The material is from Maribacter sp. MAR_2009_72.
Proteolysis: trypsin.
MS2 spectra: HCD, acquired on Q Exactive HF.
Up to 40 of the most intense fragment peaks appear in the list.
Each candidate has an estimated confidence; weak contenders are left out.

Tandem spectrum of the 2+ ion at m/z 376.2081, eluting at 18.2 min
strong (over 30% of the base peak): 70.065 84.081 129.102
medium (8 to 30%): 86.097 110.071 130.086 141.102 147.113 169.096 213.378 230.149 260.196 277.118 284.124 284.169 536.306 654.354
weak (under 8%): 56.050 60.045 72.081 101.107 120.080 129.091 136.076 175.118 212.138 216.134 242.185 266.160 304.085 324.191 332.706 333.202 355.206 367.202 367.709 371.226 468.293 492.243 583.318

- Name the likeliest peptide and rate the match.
  PADLAHK
Confidence in the match: 99%

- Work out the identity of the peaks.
    147.113 y1
  284.169 y2
  355.206 y3
  468.293 y4
  583.318 y5
  654.354 y6
  169.096 b2
  284.124 b3
  129.102 y1-H2O
  130.086 y1-NH3
  266.160 y2-H2O
  141.102 a2
  367.202 p-H2O^2+
  70.065 immonium P
  84.081 immonium K-NH3
  86.097 immonium L/I
  101.107 immonium K
  110.071 immonium H

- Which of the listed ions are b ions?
  b2 and b3.

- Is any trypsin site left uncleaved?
  None present.